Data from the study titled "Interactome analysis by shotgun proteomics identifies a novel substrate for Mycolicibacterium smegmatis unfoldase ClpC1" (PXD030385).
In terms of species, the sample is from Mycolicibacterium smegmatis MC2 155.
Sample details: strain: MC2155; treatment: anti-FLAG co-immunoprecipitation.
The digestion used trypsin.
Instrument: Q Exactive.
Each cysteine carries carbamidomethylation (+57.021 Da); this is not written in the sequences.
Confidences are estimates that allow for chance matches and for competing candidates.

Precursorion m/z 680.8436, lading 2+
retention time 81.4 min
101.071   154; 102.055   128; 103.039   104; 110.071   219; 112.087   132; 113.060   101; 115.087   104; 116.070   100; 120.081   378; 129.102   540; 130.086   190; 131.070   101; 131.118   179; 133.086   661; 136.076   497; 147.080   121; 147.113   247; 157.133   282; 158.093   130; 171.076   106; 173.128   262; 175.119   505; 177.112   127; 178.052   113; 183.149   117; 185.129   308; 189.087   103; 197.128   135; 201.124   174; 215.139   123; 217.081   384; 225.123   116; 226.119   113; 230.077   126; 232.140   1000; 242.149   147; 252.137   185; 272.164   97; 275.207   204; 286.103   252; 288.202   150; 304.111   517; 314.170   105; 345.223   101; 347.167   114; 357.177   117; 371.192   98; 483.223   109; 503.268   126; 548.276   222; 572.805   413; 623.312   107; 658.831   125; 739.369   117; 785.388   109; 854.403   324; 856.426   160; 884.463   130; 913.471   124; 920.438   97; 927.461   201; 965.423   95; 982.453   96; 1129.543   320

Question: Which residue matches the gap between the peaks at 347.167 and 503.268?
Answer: The spacing of 156.101 matches arginine (R), whose residue mass is 156.101.

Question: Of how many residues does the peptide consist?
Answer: 13 residues.

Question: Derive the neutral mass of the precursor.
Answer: (m/z − 1.00728) × 2 = 1359.673 Da.

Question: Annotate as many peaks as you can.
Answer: 175.119 = y1 +R, 232.140 = y2 +G, 347.167 = y3 +D, 503.268 = y4 +R, 572.805 = y11^2, 217.081 = b2 +TD, 304.111 = b3 +S, 1129.543 = b11, 158.093 = y1-NH3, 785.388 = y7-NH3, 856.426 = y8-NH3, 927.461 = y9-NH3, 286.103 = b3-H2O, 189.087 = a2, 371.192 = internal AALD, 112.087 = immonium R-NH3

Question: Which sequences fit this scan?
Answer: TDSIAAALDRDGR
Confidence: confident

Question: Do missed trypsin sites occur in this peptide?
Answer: Count: 1. Location: after R10.